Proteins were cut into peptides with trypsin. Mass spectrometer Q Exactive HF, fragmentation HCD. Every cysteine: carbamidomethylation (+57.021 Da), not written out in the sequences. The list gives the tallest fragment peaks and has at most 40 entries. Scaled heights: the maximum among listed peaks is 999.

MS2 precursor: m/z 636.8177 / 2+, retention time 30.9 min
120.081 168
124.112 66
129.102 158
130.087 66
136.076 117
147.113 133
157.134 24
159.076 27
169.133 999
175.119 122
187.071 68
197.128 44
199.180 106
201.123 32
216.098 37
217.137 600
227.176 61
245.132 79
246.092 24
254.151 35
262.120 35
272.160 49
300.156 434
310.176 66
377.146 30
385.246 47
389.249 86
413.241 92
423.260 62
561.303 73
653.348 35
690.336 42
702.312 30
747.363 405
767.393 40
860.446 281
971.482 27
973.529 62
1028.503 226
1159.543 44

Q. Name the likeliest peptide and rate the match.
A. LMGGFNTELYK (confidence 0.99)

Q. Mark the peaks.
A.
120.081: imm. F
129.102: y1-H2O
130.087: y1-NH3
136.076: imm. Y
147.113: y1
217.137: a2
245.132: b2
246.092: internal MGG
262.120: internal GGF
310.176: y2
423.260: y3
653.348: y5
767.393: y6
971.482: y8
1028.503: y9
1159.543: y10

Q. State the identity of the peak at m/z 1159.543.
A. The signal at m/z 1159.543 is annotated y10: the last 10 residues (MGGFNTELYK), charge 1+.

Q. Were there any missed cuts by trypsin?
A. No.

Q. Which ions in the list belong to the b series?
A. b2.

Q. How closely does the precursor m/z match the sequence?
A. Against the calculated m/z of 636.8183, the error is -0.9 ppm.